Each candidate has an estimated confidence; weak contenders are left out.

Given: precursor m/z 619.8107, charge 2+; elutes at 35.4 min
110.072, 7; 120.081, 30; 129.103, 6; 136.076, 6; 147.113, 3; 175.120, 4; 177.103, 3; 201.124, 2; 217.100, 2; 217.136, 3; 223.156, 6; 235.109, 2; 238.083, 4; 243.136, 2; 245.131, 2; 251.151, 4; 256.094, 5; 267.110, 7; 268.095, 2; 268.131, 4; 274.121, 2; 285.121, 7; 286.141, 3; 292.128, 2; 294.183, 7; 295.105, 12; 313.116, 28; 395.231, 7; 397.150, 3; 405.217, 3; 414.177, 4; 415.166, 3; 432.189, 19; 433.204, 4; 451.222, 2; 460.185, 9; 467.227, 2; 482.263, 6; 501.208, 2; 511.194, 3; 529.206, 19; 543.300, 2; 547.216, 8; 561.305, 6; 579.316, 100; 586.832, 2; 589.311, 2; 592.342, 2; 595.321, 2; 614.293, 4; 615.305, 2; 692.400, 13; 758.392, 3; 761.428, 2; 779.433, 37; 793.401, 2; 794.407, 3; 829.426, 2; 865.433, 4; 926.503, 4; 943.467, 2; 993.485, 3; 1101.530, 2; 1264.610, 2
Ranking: {"(pyro)-QGSGFSIPSTFK": 0.99}
PTMs: cyclisation to pyroglutamate on the N-terminus | Monoisotopic mass: 1237.5979 Da | Source protein: Tungsten containing formylmethanofuran dehydrogenase, subunit A (fwdA, Q6LXU8) | Species: Methanococcus maripaludis | Residues whose order the peaks leave open: Q1-S3
Peak identities: Imm-F = 120.081 | y1-H2O = 129.103 | y1 = 147.113 | internal SI = 201.124 | internal FS-H2O = 217.100 | internal FS = 235.109 | b3-H2O = 238.083 | b3 = 256.094 | internal PST-H2O = 268.131 | internal SGF-H2O = 274.121 | a4 = 285.121 | internal PST = 286.141 | internal SGF = 292.128 | y2 = 294.183 | b4-H2O = 295.105 | b4 = 313.116 | y3 = 395.231 | internal GFSI = 405.217 | a5 = 432.189 | b5 = 460.185 | y4 = 482.263 | b6-H2O = 529.206 | b6 = 547.216 | y5-H2O = 561.305 | y5 = 579.316 | y6 = 692.400 | y7-H2O = 761.428 | y7 = 779.433 | y8 = 926.503

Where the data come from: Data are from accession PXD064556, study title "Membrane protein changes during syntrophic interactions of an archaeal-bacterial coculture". Species in the dataset: Nitratidesulfovibrio vulgaris str. Hildenborough and Methanococcus maripaludis S2. Experimental condition: material: whole cells; medium: CCMA medium, anaerobic, 37 °C; time: stationary phase. The proteins had been digested by trypsin. Precursors were fragmented using HCD; instrument: Orbitrap Exploris 480.